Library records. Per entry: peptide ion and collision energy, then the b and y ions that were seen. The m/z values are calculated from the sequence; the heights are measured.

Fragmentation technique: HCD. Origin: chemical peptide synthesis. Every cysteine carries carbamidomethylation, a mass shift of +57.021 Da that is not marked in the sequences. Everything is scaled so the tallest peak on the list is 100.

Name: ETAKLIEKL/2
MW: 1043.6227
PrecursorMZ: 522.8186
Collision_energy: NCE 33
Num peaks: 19
132.102 31 y_1+
231.098 22 b_2+
260.197 100 y_2+
302.135 6 b_3+
372.255 13 y_6++
389.239 41 y_3+
407.773 23 y_7++
430.230 18 b_4+
457.271 80 b_8++
458.297 33 y_8++
502.324 41 y_4+
543.314 55 b_5+
615.408 56 y_5+
656.398 46 b_6+
743.503 32 y_6+
785.440 47 b_7+
814.540 54 y_7+
913.535 21 b_8+
915.587 9 y_8+

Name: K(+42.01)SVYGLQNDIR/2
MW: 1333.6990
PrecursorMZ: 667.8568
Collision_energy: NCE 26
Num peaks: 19
175.119 7 y_1+
258.145 32 b_2+
288.203 25 y_2+
357.213 47 b_3+
403.230 2 y_3+
489.754 2 y_8++
517.273 13 y_4+
520.277 12 b_4+
539.288 2 y_9++
577.298 1 b_5+
645.331 27 y_5+
690.382 3 b_6+
758.416 11 y_6+
815.437 84 y_7+
932.484 1 b_8+
978.500 100 y_8+
1047.510 6 b_9+
1077.569 49 y_9+
1164.601 26 y_10+

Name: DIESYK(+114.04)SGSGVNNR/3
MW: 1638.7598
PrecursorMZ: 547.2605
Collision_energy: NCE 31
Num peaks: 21
175.119 7 y_1+
229.118 42 b_2+
251.640 1 y_4++
280.151 1 y_5++
289.162 7 y_2+
323.667 3 y_6++
358.161 9 b_3+
403.205 39 y_3+
445.193 3 b_4+
502.273 9 y_4+
516.763 36 y_9++
559.295 34 y_5+
598.294 24 y_10++
608.256 1 b_5+
641.810 17 y_11++
646.327 23 y_6+
703.348 53 y_7+
706.332 17 y_12++
790.380 100 y_8+
1032.518 11 y_9+
1195.581 1 y_10+

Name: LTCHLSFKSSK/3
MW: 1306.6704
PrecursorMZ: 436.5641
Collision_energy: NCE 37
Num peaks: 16
147.113 67 y_1+
215.139 14 b_2+
234.145 45 y_2+
321.177 83 y_3+
342.190 4 y_6++
449.272 32 y_4+
467.261 52 y_8++
512.229 24 b_4+
547.277 11 y_9++
596.340 31 y_5+
597.800 8 y_10++
625.313 5 b_5+
683.372 100 y_6+
796.456 69 y_7+
933.515 30 y_8+
1093.546 4 y_9+

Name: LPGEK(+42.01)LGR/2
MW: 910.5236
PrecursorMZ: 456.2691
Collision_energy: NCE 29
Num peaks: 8
211.144 2 b_2+
232.140 2 y_2+
345.224 2 y_3+
399.727 100 y_7++
515.330 4 y_4+
644.373 3 y_5+
701.394 23 y_6+
798.447 12 y_7+

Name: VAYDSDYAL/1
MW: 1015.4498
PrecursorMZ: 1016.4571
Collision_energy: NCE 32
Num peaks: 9
171.113 54 b_2+
203.139 8 y_2+
334.176 44 b_3+
366.202 8 y_3+
449.203 52 b_4+
536.235 27 b_5+
651.262 100 b_6+
814.325 22 b_7+
885.362 11 b_8+